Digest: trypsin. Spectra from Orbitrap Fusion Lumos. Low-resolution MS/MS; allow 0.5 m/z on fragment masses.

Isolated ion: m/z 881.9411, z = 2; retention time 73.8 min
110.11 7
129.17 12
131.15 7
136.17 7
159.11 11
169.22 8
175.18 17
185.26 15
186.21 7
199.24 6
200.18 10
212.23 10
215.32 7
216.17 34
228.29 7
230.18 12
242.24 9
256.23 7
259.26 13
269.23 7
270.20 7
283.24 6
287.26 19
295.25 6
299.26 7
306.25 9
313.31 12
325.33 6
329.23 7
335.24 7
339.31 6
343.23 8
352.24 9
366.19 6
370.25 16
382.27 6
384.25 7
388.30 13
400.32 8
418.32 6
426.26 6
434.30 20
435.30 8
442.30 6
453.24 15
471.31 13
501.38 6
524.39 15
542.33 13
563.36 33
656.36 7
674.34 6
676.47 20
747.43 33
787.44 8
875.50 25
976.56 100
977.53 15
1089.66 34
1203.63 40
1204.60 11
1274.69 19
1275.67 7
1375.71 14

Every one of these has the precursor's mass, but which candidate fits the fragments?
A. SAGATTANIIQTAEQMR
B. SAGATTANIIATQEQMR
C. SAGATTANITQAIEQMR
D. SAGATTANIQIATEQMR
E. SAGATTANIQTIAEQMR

Answer: C

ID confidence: 99%
Matched peaks:
- a2+, 131.15
- b2+, 159.11
- y1+, 175.18
- b3+, 216.17
- a4+, 259.26
- b4-H2O+, 269.23
- b4-NH3+, 270.20
- b4+, 287.26
- y2+, 306.25
- b5-H2O+, 370.25
- b5+, 388.30
- y3+, 434.30
- y3+ 13C, 435.30
- b6-H2O+, 471.31
- b7-H2O+, 542.33
- y4+, 563.36
- b8-H2O+, 656.36
- b8+, 674.34
- y5+, 676.47
- y6+, 747.43
- b9+, 787.44
- y7+, 875.50
- y8+, 976.56
- y8+ 13C, 977.53
- y9+, 1089.66
- y10+, 1203.63
- y10+ 13C, 1204.60
- y11+, 1274.69
- y11+ 13C, 1275.67
- y12+, 1375.71